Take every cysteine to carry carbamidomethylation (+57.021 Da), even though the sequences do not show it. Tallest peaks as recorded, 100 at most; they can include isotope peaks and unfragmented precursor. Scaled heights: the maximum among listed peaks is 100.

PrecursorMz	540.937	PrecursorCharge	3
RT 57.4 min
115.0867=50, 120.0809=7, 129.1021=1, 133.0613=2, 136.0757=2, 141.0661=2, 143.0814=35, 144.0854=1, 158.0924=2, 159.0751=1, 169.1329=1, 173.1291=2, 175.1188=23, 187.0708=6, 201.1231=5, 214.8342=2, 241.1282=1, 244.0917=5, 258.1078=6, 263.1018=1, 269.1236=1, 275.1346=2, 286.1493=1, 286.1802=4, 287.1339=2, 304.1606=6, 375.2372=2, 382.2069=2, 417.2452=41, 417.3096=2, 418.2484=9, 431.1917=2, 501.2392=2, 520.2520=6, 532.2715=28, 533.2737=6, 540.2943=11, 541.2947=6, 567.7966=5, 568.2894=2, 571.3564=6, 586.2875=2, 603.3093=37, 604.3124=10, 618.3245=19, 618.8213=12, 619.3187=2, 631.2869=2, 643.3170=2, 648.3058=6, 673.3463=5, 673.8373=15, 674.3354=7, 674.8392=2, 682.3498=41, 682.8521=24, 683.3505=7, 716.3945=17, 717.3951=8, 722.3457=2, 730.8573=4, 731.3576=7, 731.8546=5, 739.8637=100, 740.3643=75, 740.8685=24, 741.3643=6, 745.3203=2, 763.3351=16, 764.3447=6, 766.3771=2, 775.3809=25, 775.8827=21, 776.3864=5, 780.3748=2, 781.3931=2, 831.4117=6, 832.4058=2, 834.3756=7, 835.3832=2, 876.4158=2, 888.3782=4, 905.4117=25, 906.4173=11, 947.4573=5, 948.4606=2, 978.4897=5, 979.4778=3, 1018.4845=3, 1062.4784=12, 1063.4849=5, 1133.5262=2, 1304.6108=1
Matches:
1. AADQTRFDIADLER | 99%
Chemical formula: C68H109N21O25
Matched intensity: 85%
Cleavages seen: 13 of 13
Protein's organism: Nasonia vitripennis
Precursor neutral mass: 1619.789 Da
Fragment assignments:
175.12 y1
304.16 y2
417.25 y3
532.27 y4
603.31 y5
716.39 y6
831.41 y7
978.49 y8
567.80 y9 2+
618.32 y10 2+
682.35 y11 2+
739.86 y12 2+
775.38 y13 2+
143.08 b2
258.11 b3
643.32 b6
905.41 b8
1018.48 b9
158.09 y1-NH3
286.15 y2-H2O
287.13 y2-NH3
586.29 y5-NH3
673.35 y11-H2O 2+
673.84 y11-NH3 2+
730.86 y12-H2O 2+
731.36 y12-NH3 2+
766.38 y13-H2O 2+
888.38 b8-NH3
501.24 b9-NH3 2+
115.09 a2
159.08 AD-CO internal
187.07 AD internal
244.09 DQ internal
263.10 FD internal
520.25 TRFD internal
120.08 imm F
144.09 b2 iso1
418.25 y3 iso1
533.27 y4 iso1
604.31 y5 iso1
618.82 y10 2+ iso1
619.32 y10 2+ iso2
674.34 y11-NH3 2+ iso1
674.84 y11-NH3 2+ iso2
682.85 y11 2+ iso1
683.35 y11 2+ iso2
717.40 y6 iso1
731.85 y12-NH3 2+ iso1
740.36 y12 2+ iso1
740.87 y12 2+ iso2
741.36 y12 2+ iso3
775.88 y13 2+ iso1
776.39 y13 2+ iso2
906.42 b8 iso1

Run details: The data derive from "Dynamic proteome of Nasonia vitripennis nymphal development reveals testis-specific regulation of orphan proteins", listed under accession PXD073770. Sample: Nasonia vitripennis. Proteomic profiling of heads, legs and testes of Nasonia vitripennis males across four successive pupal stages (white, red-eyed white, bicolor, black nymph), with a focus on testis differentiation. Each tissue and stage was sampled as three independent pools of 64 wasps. The proteins underwent trypsin digestion. What were the spectra measured on? Q Exactive HF.